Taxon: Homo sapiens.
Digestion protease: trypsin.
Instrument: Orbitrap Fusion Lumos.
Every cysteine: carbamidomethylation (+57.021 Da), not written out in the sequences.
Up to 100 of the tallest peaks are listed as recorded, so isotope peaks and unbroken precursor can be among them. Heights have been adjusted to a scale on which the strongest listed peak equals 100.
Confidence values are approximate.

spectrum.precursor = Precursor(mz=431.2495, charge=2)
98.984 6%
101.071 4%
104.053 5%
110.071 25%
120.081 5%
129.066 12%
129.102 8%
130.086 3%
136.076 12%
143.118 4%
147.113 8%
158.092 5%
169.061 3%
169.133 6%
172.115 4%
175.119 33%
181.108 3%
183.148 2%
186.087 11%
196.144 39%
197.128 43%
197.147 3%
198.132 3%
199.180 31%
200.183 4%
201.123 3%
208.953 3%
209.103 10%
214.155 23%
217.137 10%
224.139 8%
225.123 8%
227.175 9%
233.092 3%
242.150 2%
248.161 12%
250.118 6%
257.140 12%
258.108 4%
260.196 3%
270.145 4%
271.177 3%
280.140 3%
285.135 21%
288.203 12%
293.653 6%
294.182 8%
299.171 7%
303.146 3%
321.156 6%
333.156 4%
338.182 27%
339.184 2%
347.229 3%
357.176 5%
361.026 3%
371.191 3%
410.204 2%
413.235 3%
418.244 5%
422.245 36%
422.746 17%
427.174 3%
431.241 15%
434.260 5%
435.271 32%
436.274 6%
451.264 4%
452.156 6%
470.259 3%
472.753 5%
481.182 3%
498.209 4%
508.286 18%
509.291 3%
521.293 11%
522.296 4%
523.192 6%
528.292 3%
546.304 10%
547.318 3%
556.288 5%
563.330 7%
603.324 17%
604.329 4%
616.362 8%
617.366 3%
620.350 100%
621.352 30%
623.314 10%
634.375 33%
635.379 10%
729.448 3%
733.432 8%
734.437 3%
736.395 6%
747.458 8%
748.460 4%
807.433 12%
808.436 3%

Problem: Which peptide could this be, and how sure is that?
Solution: {"QIGQFLR": "high"}

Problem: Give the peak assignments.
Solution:
101.071  a1
120.081  Imm-F
158.092  y1-NH3
175.119  y1
214.155  a2
224.139  b2-H2O
225.123  b2-NH3
242.150  b2
271.177  a3
288.203  y2
299.171  b3
333.156  internal-GQF
410.204  b4-NH3
418.244  y3-NH3
422.245  p-H2O++
422.746  p-H2O++ isotope
435.271  y3
436.274  y3 isotope
546.304  y4-NH3
556.288  b5-H2O
563.330  y4
603.324  y5-NH3
604.329  y5-NH3 isotope
620.350  y5
621.352  y5 isotope
733.432  y6
734.437  y6 isotope
Another precursor seems to contribute: NYAHALDGLYR [z=3] - y2 338.182, y3 451.264, y4 508.286, y5 623.314, y6 736.395, y7 807.433